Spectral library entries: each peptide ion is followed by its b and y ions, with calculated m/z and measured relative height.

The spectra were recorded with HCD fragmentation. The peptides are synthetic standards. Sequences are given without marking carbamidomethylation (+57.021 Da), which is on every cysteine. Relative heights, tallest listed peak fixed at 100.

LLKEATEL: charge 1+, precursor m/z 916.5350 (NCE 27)
227.175	5	b2
355.270	10	b3
484.313	42	b4
555.350	37	b5
656.398	27	b6
690.367	34	y6
785.440	100	b7
803.451	12	y7

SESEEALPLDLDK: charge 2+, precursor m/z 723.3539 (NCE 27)
147.113	2	y1
217.082	38	b2
262.140	5	y2
304.114	7	b3
350.697	1	y6^2
375.224	5	y3
433.157	5	b4
490.251	7	y4
562.199	5	b5
603.335	2	y5
615.317	2	y11^2
633.236	10	b6
700.388	100	y6
746.320	7	b7
813.472	31	y7
884.509	36	y8
1013.551	26	y9
1142.594	10	y10
1229.626	27	y11

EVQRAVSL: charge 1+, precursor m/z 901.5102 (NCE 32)
219.134	20	y2
229.118	13	b2
357.177	23	b3
513.278	100	b4
545.341	19	y5
584.315	23	b5
673.399	15	y6
683.383	46	b6
770.416	61	b7
772.468	62	y7